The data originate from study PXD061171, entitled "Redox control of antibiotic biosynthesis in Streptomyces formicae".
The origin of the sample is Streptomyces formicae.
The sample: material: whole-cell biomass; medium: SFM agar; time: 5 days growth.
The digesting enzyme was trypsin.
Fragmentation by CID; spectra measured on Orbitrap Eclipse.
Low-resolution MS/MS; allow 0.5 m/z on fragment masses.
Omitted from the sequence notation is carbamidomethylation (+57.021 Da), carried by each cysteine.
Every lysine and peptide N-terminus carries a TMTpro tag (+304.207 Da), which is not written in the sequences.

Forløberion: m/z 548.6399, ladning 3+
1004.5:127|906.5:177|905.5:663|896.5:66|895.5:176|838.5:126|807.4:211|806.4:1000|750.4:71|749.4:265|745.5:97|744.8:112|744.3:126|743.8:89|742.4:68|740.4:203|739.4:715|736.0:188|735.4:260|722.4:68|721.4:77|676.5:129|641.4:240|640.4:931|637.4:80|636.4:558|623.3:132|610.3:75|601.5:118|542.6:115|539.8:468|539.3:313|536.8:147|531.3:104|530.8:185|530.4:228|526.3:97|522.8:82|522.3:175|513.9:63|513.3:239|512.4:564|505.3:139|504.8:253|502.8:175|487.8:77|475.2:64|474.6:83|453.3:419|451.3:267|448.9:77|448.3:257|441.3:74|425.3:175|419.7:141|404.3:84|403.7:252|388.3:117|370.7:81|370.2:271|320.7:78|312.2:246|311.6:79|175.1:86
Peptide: ESDIGVVQSLHR (99%)
PTMs: only the fixed ones | Error: +0.9 ppm | Protein match: Aminopeptidase N (KY5_2782, A0A291Q7N3) | Protein positions: 604-615 | Neutral mass: 1642.898 Da | Residues whose order the peaks leave open: E1-D3
Fragment assignments: 806.4 b5, 640.4 y5, 739.4 y6, 905.5 b6, 512.4 y4, 636.4 b3, 453.3 b6(2+), 370.2 y6(2+), 749.4 b4, 735.4 b11(2+), 448.3 y8(2+), 504.8 y9(2+), 312.2 y2, 641.4 y5+i, 513.3 y4+i, 807.4 b5+i, 740.4 y6+i, 906.5 b6+i, 895.5 y8, 425.3 y3, 502.8 b7(2+), 419.7 y7(2+), 623.3 y5-NH3, 1004.5 b7, 838.5 y7, 601.5 b9-H2O(2+), 175.1 y1, 637.4 b3+i, 320.7 y5(2+), 610.3 b9(2+), 750.4 b4+i, 896.5 y8+i